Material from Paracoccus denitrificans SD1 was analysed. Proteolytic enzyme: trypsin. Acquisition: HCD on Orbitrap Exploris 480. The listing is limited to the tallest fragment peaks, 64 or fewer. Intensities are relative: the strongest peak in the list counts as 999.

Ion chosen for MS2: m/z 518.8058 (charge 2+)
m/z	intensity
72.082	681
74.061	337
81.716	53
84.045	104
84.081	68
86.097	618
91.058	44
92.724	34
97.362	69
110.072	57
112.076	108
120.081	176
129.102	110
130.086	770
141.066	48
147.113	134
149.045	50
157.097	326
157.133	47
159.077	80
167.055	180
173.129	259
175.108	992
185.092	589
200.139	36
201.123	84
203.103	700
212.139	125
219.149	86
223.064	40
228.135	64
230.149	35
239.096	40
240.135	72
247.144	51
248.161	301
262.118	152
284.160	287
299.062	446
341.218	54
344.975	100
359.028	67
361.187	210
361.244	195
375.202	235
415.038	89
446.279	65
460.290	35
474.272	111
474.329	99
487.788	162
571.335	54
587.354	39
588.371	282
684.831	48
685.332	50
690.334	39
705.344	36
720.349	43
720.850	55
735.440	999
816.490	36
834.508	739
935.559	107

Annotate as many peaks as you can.
- 72.08: immonium V
- 74.06: a1
- 84.08: immonium K-NH3
- 86.10: immonium L/I
- 120.08: immonium F
- 129.10: y1-H2O
- 130.09: y1-NH3
- 147.11: y1
- 173.13: internal-TV-CO
- 175.11: a2
- 185.09: b2-H2O
- 200.14: internal-NL-CO
- 201.12: internal-TV
- 203.10: b2
- 219.15: internal-VF-CO
- 228.14: internal-NL
- 230.15: y2-H2O
- 247.14: internal-VF
- 248.16: y2
- 262.12: internal-FN
- 284.16: b3-H2O
- 341.22: internal-NLL
- 361.19: internal-VFN
- 361.24: y3
- 375.20: internal-FNL
- 474.27: internal-VFNL
- 474.33: y4
- 588.37: y5
- 735.44: y6
- 816.49: y7-H2O
- 834.51: y7
- 935.56: y8

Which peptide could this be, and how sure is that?
TTVFNLLTK
How sure: almost certain, 99%

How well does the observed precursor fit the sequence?
The error is +0.6 ppm relative to the theoretical m/z of 518.8055.

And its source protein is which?
Amino acid/amide ABC transporter ATP-binding protein 1, HAAT family (Pden_1716, A1B2R9), residues 54 to 62.

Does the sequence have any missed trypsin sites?
None present.